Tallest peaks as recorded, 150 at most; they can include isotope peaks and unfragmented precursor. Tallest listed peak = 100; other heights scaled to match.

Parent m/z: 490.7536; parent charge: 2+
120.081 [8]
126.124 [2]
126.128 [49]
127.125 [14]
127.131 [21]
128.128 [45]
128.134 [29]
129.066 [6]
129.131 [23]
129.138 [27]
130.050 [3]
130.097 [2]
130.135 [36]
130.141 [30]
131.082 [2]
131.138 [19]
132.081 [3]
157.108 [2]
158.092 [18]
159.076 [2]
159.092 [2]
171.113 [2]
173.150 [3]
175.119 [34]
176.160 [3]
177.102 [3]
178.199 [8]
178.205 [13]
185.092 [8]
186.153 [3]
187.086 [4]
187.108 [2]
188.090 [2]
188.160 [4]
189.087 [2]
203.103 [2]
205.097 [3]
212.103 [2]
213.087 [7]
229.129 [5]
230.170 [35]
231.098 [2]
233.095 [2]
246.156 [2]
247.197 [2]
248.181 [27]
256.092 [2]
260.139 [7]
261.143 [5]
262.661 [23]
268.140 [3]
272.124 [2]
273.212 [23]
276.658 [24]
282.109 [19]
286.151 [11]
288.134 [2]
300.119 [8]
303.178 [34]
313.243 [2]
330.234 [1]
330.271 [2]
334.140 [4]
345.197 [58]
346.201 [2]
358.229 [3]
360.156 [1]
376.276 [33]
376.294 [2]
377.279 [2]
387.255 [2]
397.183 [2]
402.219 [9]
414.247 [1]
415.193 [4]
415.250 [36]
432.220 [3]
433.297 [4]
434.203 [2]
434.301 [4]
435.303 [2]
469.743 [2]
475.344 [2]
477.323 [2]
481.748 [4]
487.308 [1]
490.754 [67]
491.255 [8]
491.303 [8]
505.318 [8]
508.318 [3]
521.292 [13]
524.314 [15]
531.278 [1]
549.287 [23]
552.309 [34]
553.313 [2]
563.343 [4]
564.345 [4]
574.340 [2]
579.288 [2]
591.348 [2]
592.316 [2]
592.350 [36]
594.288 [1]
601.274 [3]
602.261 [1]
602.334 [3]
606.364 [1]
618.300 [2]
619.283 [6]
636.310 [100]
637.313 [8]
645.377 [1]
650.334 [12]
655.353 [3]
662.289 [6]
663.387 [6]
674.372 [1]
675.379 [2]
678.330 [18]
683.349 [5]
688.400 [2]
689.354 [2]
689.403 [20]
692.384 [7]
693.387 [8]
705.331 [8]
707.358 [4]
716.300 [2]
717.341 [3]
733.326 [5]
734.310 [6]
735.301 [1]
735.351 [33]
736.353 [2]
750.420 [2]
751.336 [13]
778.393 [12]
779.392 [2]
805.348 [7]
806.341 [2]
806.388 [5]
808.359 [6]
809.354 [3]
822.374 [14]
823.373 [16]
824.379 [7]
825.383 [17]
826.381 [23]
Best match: [TMT6plex]-N[Deamidated]GFEGAR (confident)
Elemental formula: C39[13C]4H66N11[15N]O14
Calculated mass: 979.4926 Da
Precursor error: +0.0 ppm
Share of listed intensity explained: 56%
Backbone bonds with an ion: 6 of 6
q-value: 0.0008
Protein match: Pirin (Pir, Q9D711)
Position in protein: 276-282
Observed mass: 979.493 Da
Order not fixed by the main ion series: none
Peak annotations: 120.081 immonium F, 126.124 tag reporter, 126.128 tag reporter, 127.125 tag reporter, 127.131 tag reporter, 128.128 tag reporter, 128.134 tag reporter, 129.131 tag reporter, 129.138 tag reporter, 130.135 tag reporter, 130.141 tag reporter, 131.138 tag reporter, 157.108 y1-H2O, 158.092 y1-NH3, 175.119 y1, 229.129 y2-NH3, 230.170 intact tag, 246.156 y2, 286.151 y3-NH3, 303.178 y3, 334.140 int. GFE, 345.197 b1, 346.201 b1 13C, 402.219 b2, 415.193 y4-NH3, 432.220 y4, 481.748 prec-H2O++, 490.754 prec++, 491.255 prec++ 13C, 521.292 a3, 531.278 b3-H2O, 549.287 b3, 579.288 y5, 618.300 y6-H2O, 619.283 y6-NH3, 636.310 y6, 637.313 y6 13C, 650.334 a4, 678.330 b4, 707.358 a5, 717.341 b5-H2O, 735.351 b5, 736.353 b5 13C, 778.393 a6, 779.392 a6 13C, 806.388 b6

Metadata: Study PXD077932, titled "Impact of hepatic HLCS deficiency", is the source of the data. Taxon: Mus musculus. Conditions of this sample: run type: fraction series; material: liver; genotype: Hlcs floxed; time: 24 h fasted; tmt mix: eGFP-injected control and iCre-injected Hlcs liver knockout; fraction: 1. The proteins were cleaved with trypsin. Mass spectrometer Orbitrap Fusion Lumos, fragmentation HCD.